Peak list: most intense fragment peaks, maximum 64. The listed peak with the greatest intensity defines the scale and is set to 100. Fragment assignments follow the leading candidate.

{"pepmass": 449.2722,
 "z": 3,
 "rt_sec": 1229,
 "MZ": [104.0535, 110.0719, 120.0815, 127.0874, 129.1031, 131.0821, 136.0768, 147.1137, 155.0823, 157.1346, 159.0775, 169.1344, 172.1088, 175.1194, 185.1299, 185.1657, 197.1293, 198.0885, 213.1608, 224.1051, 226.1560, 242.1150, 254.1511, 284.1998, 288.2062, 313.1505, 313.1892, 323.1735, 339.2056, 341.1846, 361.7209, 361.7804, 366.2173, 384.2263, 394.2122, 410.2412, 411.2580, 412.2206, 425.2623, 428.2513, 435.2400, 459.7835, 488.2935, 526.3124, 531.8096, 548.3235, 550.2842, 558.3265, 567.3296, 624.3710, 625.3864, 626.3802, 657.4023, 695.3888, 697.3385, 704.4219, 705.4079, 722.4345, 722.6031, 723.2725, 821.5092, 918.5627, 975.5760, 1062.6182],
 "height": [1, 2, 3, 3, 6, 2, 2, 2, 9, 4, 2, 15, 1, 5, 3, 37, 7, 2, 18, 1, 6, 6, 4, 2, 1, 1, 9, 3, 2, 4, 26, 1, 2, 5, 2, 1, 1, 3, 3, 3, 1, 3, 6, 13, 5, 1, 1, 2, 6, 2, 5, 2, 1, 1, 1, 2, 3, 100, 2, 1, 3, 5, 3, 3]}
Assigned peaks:
* 175.1194 = y1+ +R
* 288.2062 = y2+ +L
* 425.2623 = y3+ +H
* 526.3124 = y4+ +T
* 625.3864 = y5+ +V
* 313.1892 = y5++
* 722.4345 = y6+ +P
* 361.7209 = y6++
* 821.5092 = y7+ +V
* 411.2580 = y7++
* 918.5627 = y8+ +P
* 459.7835 = y8++
* 975.5760 = y9+ +G
* 488.2935 = y9++
* 1062.6182 = y10+ +S
* 531.8096 = y10++
* 567.3296 = y11++ +A
* 213.1608 = b2+ +VL
* 284.1998 = b3+ +A
* 428.2513 = b5+ +SG
* 624.3710 = b7+ +PV
* 704.4219 = y6-H2O+
* 705.4079 = y6-NH3+
* 558.3265 = y11-H2O++
* 410.2412 = b5-H2O+
* 185.1657 = a2+
* 127.0874 = int(GP-CO)
* 131.0821 = int(AS-CO)
* 155.0823 = int(GP)
* 157.1346 = int(LA-CO)
* 159.0775 = int(AS)
* 169.1344 = int(PV-CO)
* 185.1299 = int(LA)
* 197.1293 = int(PV)
* 224.1051 = int(SGP-H2O)
* 242.1150 = int(SGP)
* 254.1511 = int(GPV)
* 313.1505 = int(ASGP)
* 341.1846 = int(SGPV)
* 435.2400 = int(PVTH)
* 548.3235 = int(PVTHL)
* 110.0719 = H immonium
Call: VLASGPVPVTHLR
Confidence: 99%
Molecular formula: C61H104N18O16
Calculated monoisotopic mass: 1344.7878 Da
Error: +5.2 ppm
Intensity explained: 87%
Bond coverage: 11 of 12
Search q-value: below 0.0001
Measured neutral mass: 1344.795 Da
Order not shown by the fragments: V1-L2

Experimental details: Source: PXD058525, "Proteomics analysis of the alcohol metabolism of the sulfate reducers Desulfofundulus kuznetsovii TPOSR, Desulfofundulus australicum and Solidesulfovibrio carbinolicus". The proteins were cleaved with trypsin. For these measurements the instrument was Orbitrap Exploris 480 and fragmentation was done by HCD.